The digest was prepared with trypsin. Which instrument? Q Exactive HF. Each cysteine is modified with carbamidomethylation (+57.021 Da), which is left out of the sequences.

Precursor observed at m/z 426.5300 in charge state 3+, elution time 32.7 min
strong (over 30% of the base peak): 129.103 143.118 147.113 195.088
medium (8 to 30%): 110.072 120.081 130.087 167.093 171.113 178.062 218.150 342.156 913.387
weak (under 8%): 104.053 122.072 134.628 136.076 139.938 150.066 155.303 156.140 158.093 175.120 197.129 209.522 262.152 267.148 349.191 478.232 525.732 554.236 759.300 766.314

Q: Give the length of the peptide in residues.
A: 11 amino acid residues.

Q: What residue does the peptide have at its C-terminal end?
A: Lysine, written K.

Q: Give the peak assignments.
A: y1 +K 147.113 | y2 +A 218.150 | y3 +M 349.191 | y4 +E 478.232 | y6 +CQ 766.314 | y7 +F 913.387 | y8 2+ +H 525.732 | y9 2+ +G 554.236 | b2 +GI 171.113 | y1-H2O 129.103 | y1-NH3 130.087 | a2 143.118 | int. GH-CO 167.093 | int. GH 195.088 | int. GHF 342.156 | imm(M) 104.053 | imm(H) 110.072 | imm(F) 120.081

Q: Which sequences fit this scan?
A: GIGHFCQEMAK - almost certain, 99%

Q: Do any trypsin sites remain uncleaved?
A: Zero.

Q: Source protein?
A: Serine dehydratase-like (SDSL, Q96GA7), residues 51 to 61.

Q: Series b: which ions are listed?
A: b2.

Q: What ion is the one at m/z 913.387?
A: The peak at m/z 913.387 is y7: the last 7 residues (FCQEMAK), charge 1+.